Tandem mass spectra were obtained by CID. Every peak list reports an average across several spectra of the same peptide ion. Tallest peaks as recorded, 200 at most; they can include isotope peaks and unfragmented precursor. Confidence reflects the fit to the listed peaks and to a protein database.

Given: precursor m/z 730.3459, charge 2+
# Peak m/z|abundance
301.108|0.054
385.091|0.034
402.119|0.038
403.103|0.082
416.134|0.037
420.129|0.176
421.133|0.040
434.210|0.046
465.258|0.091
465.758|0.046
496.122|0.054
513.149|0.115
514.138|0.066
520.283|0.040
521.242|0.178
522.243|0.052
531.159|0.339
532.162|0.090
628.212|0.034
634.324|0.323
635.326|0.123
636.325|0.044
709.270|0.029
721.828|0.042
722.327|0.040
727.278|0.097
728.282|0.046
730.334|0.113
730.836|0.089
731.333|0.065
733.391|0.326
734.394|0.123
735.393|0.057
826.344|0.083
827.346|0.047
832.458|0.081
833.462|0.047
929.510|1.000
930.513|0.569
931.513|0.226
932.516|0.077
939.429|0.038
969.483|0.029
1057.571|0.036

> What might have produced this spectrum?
{"DDN[+0.9840]GQPVVLSC[+57.0215]VR": "98%"}

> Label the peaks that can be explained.
301.11,int(N[+0.9840]GQ)
385.09,b4-H2O
403.10,b4
416.13,int(DN[+0.9840]GQ)
434.21,y3
465.26,y8^2
465.76,y8^2 iso1
513.15,b5-H2O
514.14,b5-NH3
520.28,y9-H2O^2
521.24,y4
522.24,y4 iso1
531.16,b5
532.16,b5 iso1
628.21,b6
634.32,y5
635.33,y5 iso1
636.33,y5 iso2
709.27,b7-H2O
721.83,parent-NH3^2
722.33,parent-NH3^2 iso1
727.28,b7
728.28,b7 iso1
730.33,parent^2
730.84,parent^2 iso1
731.33,parent^2 iso2
733.39,y6
734.39,y6 iso1
735.39,y6 iso2
826.34,b8
827.35,b8 iso1
832.46,y7
833.46,y7 iso1
929.51,y8
930.51,y8 iso1
931.51,y8 iso2
932.52,y8 iso3
939.43,b9
1057.57,y9

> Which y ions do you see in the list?
y3, y4, y5, y6, y7, y8 and y9.